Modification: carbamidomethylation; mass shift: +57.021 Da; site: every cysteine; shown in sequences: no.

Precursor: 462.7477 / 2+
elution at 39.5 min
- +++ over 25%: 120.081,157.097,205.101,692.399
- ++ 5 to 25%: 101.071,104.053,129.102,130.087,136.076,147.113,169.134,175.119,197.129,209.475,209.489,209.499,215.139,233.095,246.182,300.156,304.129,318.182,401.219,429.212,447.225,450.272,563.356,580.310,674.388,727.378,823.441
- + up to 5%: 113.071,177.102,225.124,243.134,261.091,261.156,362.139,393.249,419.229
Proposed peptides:
1. TMEIGFVK, 99%
Modified residues: none | Chemical formula: C42H69N9O12S | Explained intensity: 57% | Bonds covered: 7 of 7 | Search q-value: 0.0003 | Precursor neutral mass: 923.481 Da
Peaks accounted for: y1 +K 147.113, y2 +V 246.182, y3 +F 393.249, y4 +G 450.272, y5 +I 563.356, y6 +E 692.399, y7 +M 823.441, b2 +TM 233.095, b3 +E 362.139, y1-H2O 129.102, y1-NH3 130.087, y6-H2O 674.388, a2 205.101, internal-EI-CO 215.139, internal-EI-H2O 225.124, internal-EI 243.134, internal-ME 261.091, internal-EIG 300.156, internal-IGF 318.182, internal-EIGF 447.225, Imm-M 104.053, Imm-F 120.081

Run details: Sample origin: Macrostomum lignano. Protein digestion was performed with trypsin. Fragmentation: HCD; instrument: Q Exactive.